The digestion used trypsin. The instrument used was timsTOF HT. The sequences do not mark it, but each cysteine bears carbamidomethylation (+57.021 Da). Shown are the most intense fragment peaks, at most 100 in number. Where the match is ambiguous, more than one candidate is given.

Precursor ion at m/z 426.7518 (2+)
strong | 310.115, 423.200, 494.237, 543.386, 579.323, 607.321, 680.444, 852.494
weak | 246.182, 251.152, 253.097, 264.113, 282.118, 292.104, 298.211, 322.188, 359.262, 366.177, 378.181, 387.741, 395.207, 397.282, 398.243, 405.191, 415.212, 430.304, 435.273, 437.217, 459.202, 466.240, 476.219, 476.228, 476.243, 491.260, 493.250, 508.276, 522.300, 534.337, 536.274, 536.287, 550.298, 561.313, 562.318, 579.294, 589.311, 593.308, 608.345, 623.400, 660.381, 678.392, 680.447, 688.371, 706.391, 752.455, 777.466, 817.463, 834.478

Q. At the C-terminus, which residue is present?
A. Lysine (K)

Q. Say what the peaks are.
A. y2 +VK = 246.182 | y3 +L = 359.262 | y4 +A = 430.304 | y5 +I = 543.386 | y6 +H = 680.444 | y7^2+ +N[Deamidated] = 398.243 | b3 +GN[Deamidated]H = 310.115 | b4 +I = 423.200 | b5 +A = 494.237 | b6 +L = 607.321 | b7 +V = 706.391 | b3-18 = 292.104 | b4-18 = 405.191 | b5-18 = 476.228 | b6-18 = 589.311 | a3 = 282.118 | a4 = 395.207 | a5 = 466.240 | a6 = 579.323 | a7 = 678.392 | precursor = 852.494 | int(HI) = 251.152 | int(IAL) = 298.211 | int(HIA) = 322.188 | int(N[Deamidated]HI) = 366.177 | int(IALV) = 397.282 | int(HIAL) = 435.273 | int(N[Deamidated]HIA) = 437.217

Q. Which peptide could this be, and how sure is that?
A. GN[Deamidated]HIALVK
Certainty: almost certain, 99%

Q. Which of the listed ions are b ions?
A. b3, b4, b5, b6 and b7.

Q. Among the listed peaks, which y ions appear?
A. y2, y3, y4, y5, y6 and y7.